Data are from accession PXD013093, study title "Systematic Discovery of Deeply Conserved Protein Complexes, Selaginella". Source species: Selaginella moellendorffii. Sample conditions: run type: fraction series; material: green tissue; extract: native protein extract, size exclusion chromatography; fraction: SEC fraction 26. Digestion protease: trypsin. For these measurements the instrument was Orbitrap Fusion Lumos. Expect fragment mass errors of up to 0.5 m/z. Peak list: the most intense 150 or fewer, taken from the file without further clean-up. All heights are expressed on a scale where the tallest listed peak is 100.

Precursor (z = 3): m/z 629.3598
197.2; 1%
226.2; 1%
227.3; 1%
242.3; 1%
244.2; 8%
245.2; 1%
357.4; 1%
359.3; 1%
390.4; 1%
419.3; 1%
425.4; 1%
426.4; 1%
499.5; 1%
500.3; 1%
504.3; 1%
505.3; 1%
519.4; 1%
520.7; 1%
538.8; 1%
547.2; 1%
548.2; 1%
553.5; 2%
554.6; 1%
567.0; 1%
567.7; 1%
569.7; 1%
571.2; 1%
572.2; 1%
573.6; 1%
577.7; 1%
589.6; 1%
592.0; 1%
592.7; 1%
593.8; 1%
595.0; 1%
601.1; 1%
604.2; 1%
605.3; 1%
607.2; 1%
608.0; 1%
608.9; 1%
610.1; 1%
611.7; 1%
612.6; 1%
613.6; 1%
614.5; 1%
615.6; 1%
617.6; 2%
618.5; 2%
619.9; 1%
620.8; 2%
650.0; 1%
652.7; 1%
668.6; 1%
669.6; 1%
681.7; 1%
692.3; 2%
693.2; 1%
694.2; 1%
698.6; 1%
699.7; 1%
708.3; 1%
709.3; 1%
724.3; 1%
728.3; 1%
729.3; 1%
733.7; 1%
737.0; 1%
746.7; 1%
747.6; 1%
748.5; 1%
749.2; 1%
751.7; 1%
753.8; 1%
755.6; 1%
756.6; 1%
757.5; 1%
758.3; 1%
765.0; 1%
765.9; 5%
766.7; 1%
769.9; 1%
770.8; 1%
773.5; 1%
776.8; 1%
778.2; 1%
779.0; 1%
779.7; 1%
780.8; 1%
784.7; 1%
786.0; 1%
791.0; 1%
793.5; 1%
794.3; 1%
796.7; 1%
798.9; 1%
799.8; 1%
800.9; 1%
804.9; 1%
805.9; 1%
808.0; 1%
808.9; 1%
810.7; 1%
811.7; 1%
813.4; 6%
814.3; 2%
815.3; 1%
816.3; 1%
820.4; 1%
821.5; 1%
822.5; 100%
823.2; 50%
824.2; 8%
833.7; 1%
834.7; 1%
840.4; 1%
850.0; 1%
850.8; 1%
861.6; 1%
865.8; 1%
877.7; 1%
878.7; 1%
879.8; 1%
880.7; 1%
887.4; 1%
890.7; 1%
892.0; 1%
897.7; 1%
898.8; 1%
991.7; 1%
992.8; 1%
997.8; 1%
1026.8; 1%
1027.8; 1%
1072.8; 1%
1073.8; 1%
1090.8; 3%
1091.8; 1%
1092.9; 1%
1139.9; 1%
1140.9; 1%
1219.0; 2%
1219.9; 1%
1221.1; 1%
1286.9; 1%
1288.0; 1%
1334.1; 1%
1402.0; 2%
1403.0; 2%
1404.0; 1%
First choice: LKDFLESGTVKPVIDPK
Certainty: 99%
Mods: none
Formula: C87H144N20O26
Calculated monoisotopic mass: 1885.0561 Da
Peak assignments: 244.2 y2 | 813.4 b15-H2O 2+ | 765.9 y14 2+ | 1090.8 b10 | 617.6 b5 | 1091.8 b10 isotope